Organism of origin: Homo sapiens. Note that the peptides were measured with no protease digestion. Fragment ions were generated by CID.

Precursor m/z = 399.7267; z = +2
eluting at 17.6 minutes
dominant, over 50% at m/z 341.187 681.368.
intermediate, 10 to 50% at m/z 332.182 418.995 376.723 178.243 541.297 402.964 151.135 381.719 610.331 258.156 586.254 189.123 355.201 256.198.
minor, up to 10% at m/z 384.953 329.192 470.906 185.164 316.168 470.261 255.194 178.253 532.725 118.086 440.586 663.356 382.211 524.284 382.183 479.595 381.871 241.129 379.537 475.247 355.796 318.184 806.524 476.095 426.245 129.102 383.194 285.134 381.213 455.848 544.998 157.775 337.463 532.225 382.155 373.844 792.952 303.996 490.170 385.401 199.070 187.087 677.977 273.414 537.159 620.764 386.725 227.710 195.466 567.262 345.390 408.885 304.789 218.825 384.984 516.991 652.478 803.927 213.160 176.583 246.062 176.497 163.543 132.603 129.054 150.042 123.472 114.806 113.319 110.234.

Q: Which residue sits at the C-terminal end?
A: Valine (V)

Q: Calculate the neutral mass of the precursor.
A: By the relation M = (m/z − 1.00728) × 2, M is 797.439 Da.

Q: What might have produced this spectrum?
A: TRAPPSAV, probability 99%

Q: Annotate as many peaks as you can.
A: 118.09 -> y(1); 189.12 -> y(2); 241.13 -> b(2)-NH3; 258.16 -> b(2); 329.19 -> b(3); 332.18 -> b(7)-H2O²⁺; 341.19 -> b(7)²⁺; 426.25 -> b(4); 470.26 -> y(5); 541.30 -> y(6); 610.33 -> b(6); 663.36 -> b(7)-H2O; 681.37 -> b(7)